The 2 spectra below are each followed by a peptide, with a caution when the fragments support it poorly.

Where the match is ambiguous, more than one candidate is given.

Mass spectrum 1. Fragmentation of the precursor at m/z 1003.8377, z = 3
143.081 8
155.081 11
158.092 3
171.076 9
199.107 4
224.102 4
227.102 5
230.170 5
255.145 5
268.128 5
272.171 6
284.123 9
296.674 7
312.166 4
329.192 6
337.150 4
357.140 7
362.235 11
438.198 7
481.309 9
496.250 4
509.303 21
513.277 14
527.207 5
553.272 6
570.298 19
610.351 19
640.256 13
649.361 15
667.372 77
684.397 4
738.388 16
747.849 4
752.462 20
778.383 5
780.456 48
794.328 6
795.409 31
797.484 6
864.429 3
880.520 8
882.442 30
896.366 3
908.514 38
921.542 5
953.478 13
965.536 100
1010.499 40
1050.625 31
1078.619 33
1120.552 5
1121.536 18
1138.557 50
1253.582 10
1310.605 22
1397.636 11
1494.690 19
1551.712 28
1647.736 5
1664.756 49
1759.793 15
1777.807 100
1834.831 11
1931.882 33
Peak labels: 272.171 (y2 +PR), 329.192 (y3 +G), 513.277 (y5 +PS), 570.298 (y6 +G), 738.388 (y8 +PA), 795.409 (y9 +G), 882.442 (y10 +S), 953.478 (y11 +A), 1010.499 (y12 +G), 1138.557 (y13 +Q), 1253.582 (y14 +D), 1310.605 (y15 +G), 1397.636 (y16 +S), 1494.690 (y17 +P), 747.849 (y17++), 1551.712 (y18 +G), 1664.756 (y19 +P(ox)), 1931.882 (y22 +P(ox)GP), 362.235 (b1 +(tmtpro)-G), 509.303 (b2 +F), 610.351 (b3 +T), 667.372 (b4 +G), 780.456 (b5 +L), 908.514 (b6 +Q), 965.536 (b7 +G), 1078.619 (b8 +L), 158.092 (y1-NH3), 255.145 (y2-NH3), 312.166 (y3-NH3), 496.250 (y5-NH3), 553.272 (y6-NH3), 778.383 (y9-NH3), 864.429 (y10-H2O), 1120.552 (y13-H2O), 1121.536 (y13-NH3), 1647.736 (y19-NH3), 649.361 (b4-H2O), 481.309 (a2), 752.462 (a5), 880.520 (a6), 1050.625 (a8), 143.081 (internal P(ox)G-CO), 155.081 (internal GP), 171.076 (internal P(ox)G), 268.128 (internal P(ox)GP), 357.140 (internal PSGD), 438.198 (internal P(ox)GPP(ox)G), 527.207 (internal P(ox)GPSGD)
Assignment: (tmtpro)-GFTGLQGLP(ox)GPP(ox)GPSGDQGASGPAGPSGPR (favoured); or (tmtpro)-GFTGLQGLPGP(ox)P(ox)GPSGDQGASGPAGPSGPR (outside chance)
These differ only in where the modification sits.
Precursor neutral mass: 3008.491 Da

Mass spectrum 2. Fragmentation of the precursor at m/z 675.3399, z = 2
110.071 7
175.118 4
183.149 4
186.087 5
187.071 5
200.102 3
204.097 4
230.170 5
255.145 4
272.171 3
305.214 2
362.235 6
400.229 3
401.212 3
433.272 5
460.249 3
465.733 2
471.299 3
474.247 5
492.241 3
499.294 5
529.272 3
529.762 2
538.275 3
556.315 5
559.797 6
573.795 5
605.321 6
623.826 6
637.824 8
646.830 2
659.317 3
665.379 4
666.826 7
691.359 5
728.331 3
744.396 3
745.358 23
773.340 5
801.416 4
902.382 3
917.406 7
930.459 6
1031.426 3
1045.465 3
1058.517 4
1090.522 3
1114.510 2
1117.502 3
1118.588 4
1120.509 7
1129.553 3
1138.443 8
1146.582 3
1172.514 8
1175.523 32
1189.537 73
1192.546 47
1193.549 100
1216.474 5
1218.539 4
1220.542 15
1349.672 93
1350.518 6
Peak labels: 204.097 (y2 +QG), 745.358 (y8), 917.406 (y10 +GD), 433.272 (b1 +(tmtpro)-Q), 605.321 (b3 +GD), 474.247 (b6++ +RGE), 538.275 (b8++ +AG), 1146.582 (b9 +A), 573.795 (b9++), 637.824 (b10++ +Q), 186.087 (y2-H2O), 187.071 (y2-NH3), 728.331 (y8-NH3), 744.396 (b4-NH3), 801.416 (b5-NH3), 401.212 (b5-NH3++), 930.459 (b6-NH3), 465.733 (b6-NH3++), 1058.517 (b8-NH3), 529.272 (b8-H2O++), 529.762 (b8-NH3++), 1129.553 (b9-NH3), 1118.588 (a9), 666.826 (precursor-NH3++), 1349.672 (precursor), 305.214 (intact tag)
Assignment: (tmtpro)-QGDRGEAGAQG (secure)
Precursor neutral mass: 1348.665 Da

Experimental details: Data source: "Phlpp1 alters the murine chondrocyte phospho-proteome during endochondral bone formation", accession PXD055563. The analysed material came from Mus musculus. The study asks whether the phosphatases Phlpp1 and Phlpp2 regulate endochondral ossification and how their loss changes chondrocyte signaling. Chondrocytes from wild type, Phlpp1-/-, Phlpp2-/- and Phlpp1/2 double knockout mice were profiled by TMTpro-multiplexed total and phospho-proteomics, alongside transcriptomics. Conditions of this sample: material: chondrocytes; extract: total protein (unenriched); fraction: 07. The proteins were cleaved with trypsin. The peptides were measured on Orbitrap Fusion Lumos.